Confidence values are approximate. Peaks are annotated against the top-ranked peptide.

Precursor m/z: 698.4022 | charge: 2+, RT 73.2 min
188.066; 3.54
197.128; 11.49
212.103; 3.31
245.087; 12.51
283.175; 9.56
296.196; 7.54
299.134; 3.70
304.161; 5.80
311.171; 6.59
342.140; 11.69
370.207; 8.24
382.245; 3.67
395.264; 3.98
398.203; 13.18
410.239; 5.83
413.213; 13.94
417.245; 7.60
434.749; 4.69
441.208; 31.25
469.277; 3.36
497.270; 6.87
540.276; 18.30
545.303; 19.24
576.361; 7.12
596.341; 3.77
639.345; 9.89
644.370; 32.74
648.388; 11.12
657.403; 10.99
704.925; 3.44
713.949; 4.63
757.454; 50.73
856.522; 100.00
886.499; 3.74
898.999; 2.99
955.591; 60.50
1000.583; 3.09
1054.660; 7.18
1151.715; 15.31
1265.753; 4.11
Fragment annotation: 188.066 b2, 197.128 int PV, 212.103 int GGP, 245.087 b3, 296.196 int PVV, 304.161 y2, 311.171 int GGPV, 342.140 b4, 395.264 int PVVV, 413.213 a5, 417.245 y3, 441.208 b5, 540.276 b6, 545.303 y4, 576.361 y10^2+, 639.345 b7, 644.370 y5, 757.454 y6, 856.522 y7, 955.591 y8, 1054.660 y9, 1151.715 y10, 1265.753 y12
Putative peptide: (carb)-SGGPVVVLVQLER (0.99)
Molecular formula: C61H106N18O19
Monoisotopic mass: 1394.7882 Da
Bonds covered: 11 of 12
Source protein: U5 small nuclear ribonucleoprotein 200 kDa helicase (SNRNP200, O75643)
Neutral mass: 1394.790 Da
Residues whose order the peaks leave open: E12-R13

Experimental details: The biological material was derived from Homo sapiens. Sample conditions: strain: BT-474; material: cultured breast cancer cells; extract: full proteome, hydrophilic strong anion exchange fractionation; fraction: 4. Proteins were cut into peptides with trypsin. MS2 fragmentation method: HCD.